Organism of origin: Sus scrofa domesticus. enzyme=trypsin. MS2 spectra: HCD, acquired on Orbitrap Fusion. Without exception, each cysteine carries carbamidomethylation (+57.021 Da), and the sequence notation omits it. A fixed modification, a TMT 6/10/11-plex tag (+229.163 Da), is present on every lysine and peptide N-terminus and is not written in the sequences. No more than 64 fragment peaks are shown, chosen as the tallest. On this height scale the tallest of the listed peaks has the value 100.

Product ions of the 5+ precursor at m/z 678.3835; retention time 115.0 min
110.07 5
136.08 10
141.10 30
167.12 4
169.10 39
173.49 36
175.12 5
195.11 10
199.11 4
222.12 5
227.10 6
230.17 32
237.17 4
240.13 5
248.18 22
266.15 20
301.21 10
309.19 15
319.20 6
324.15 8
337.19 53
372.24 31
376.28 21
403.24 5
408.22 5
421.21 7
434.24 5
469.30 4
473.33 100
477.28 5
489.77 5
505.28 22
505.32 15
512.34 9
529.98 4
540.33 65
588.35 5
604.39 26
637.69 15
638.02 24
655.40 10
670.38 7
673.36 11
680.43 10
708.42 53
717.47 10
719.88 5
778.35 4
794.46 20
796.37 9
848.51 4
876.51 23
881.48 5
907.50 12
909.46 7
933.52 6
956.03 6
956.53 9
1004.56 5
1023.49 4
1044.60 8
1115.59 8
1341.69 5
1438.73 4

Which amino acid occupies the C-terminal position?
Lysine (K).

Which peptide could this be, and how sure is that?
- AAPAPAPAPAPAPAPPPEPAKEPTFDPK 0.99

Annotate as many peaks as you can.
y2+ 473.33
b4+ 540.33
int APAP 337.19
b6+ 708.42
int AP 169.10
intact tag 230.17
b2+ 372.24
int AP-CO 141.10
y13+++ isotope 638.02
b8+ 876.51
int PAPAPA 505.28
y1+ 376.28
y10++ 794.46
int PAP 266.15
y13+++ 637.69
y12++ 907.50
a6+ 680.43
int EPAK 655.40
int PP 195.11
b1+ 301.21
y13++ isotope 956.53
a4+ 512.34
int PPE 324.15
b10+ 1044.60
int PPPE 421.21
y6+ 933.52
int PE 227.10
y13++ 956.03
int APA 240.13
y14++ 1004.56
int PAPAP 434.24
y3+ 588.35
b3+ 469.30
a8+ 848.51
y2++ 237.17
int PP-CO 167.12
y10+++ 529.98
int PT 199.11

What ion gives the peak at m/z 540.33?
m/z 540.33 corresponds to b4+, i.e. the first 4 residues (AAPA), charge 1+.

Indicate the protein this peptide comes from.
Myosin light chain 4 (MYL4, F1RRT2), residues 15 to 42 (other genes whose proteins hold it: 1).

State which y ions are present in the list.
y1, y2, y3, y6, y10, y12, y13 and y14.

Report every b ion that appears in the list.
b1, b2, b3, b4, b6, b8 and b10.